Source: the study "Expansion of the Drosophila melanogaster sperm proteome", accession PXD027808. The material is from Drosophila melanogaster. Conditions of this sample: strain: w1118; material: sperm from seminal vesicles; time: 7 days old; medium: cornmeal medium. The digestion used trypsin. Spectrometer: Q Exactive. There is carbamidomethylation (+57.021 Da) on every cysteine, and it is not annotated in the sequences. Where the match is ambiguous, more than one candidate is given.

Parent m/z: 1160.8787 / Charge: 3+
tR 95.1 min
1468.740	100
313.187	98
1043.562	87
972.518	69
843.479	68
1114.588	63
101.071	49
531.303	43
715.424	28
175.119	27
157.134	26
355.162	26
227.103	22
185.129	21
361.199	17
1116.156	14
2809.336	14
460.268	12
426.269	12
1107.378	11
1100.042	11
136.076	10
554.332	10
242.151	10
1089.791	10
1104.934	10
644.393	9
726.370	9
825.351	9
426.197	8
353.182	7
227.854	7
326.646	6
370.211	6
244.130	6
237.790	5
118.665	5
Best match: ALQLQGM(ox)YEVHVDSM(ox)DYPEQAAEGAALAVWR (confident)
Calculated monoisotopic mass: 3479.6126 Da
Mass error: +0.5 ppm
Explained intensity: 88%
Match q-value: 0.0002
Protein: Cytosol aminopeptidase (loopin-1, Q7K2S9)
Protein positions: 137-167
Taxon: Drosophila melanogaster
Measured neutral mass: 3479.614 Da
Order taken from the database: A1-L2, G6-Y17, P18-Q20, G24-A25
Ion assignments: 1468.740 y14, 313.187 b3, 1043.562 y10, 972.518 y9, 843.479 y8, 1114.588 y11, 101.071 immonium Q, 531.303 y4, 715.424 y6, 175.119 y1, 157.134 a2, 355.162 int PEQ, 227.103 int PE, 185.129 b2, 361.199 y2, 460.268 y3, 426.269 b4, 136.076 immonium Y, 554.332 b5, 242.151 int LQ, 644.393 y5, 726.370 y14-17(2+), 426.197 int PEQA, 370.211 int QLQ